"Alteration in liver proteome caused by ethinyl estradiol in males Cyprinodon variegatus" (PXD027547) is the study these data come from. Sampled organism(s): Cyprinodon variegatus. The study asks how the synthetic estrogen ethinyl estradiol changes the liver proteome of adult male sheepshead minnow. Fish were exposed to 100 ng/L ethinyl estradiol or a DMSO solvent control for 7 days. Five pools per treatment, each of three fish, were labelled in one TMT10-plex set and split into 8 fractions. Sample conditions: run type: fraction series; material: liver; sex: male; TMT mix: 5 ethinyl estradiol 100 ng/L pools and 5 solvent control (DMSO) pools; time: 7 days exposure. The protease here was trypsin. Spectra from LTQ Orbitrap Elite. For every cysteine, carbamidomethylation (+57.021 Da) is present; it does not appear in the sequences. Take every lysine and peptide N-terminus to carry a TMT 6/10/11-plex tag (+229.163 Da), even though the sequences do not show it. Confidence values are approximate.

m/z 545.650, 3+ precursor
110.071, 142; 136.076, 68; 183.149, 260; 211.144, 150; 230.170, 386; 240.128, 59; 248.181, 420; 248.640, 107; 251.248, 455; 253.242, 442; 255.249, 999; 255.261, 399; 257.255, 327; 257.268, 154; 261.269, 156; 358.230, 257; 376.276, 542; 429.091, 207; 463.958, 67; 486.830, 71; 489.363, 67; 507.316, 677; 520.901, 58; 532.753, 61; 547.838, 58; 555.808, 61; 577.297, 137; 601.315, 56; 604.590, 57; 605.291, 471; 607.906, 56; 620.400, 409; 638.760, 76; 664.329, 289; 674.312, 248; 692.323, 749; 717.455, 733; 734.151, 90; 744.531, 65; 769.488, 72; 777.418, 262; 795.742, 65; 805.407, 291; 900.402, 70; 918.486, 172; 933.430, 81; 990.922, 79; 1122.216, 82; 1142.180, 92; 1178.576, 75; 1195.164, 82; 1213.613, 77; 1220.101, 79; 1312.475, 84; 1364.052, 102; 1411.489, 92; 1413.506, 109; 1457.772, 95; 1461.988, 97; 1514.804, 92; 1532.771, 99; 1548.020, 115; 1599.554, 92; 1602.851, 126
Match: QSCSILPLMK, 99%
Modifications: only the fixed ones; Calculated monoisotopic mass: 1633.9301 Da; Matched intensity: 42%; Backbone bonds with an ion: 8 of 9
Ions assigned: 376.276 y1 | 507.316 y2 | 620.400 y3 | 717.455 y4 | 358.230 b1 | 605.291 b3 | 692.323 b4 | 805.407 b5 | 918.486 b6 | 674.312 b4-H2O | 577.297 a3 | 664.329 a4 | 230.170 intact tag